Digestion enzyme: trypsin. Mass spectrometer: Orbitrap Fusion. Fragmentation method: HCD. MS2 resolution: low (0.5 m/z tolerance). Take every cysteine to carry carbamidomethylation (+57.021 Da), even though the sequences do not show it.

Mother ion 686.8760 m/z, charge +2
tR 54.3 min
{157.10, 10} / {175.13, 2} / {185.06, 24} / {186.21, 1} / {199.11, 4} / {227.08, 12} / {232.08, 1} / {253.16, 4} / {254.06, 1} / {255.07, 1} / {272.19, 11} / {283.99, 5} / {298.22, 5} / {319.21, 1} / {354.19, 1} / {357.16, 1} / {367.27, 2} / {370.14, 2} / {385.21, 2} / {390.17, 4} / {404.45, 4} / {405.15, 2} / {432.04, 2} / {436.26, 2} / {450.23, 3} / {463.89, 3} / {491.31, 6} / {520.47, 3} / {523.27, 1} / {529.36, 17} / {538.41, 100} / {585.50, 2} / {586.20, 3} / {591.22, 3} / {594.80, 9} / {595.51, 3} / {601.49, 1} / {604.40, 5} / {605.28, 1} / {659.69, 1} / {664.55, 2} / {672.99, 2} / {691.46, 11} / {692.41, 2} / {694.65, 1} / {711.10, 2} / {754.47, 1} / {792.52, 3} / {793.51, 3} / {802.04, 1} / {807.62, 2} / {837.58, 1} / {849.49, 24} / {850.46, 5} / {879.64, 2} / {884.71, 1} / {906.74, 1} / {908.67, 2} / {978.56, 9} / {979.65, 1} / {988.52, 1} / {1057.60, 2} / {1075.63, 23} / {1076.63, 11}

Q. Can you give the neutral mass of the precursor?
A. Neutral mass = 2 × (m/z − 1.00728) = 1371.737 Da.

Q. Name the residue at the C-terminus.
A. R, that is, arginine.

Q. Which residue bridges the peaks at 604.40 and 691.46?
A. The difference is 87.06, which corresponds to serine (S), residue mass 87.03.

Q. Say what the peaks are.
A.
y1: 175.13
y4: 390.17
y5: 491.31
y6: 604.40
y7: 691.46
y8: 792.52
y9: 849.49
y10: 978.56
y11: 1075.63
y11(2+): 538.41
y12(2+): 594.80
b2: 185.06
b3: 298.22
y11-H2O(2+): 529.36
a2 or y1-H2O: 157.10
y6 iso1: 605.28
y7 iso1: 692.41
y9 iso1: 850.46
y10 iso1: 979.65
y11 iso1: 1076.63

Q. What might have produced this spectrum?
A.
  ALLPEGTSLTASGR (prob. 99%)

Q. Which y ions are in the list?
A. y1, y4, y5, y6, y7, y8, y9, y10, y11 and y12.

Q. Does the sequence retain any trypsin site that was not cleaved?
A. Count: 0.

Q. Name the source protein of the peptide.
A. DUF4142 domain-containing protein (KEC54_27195, A0AAX3WEM0), residues 90 to 103 (other genes whose proteins hold it: 1).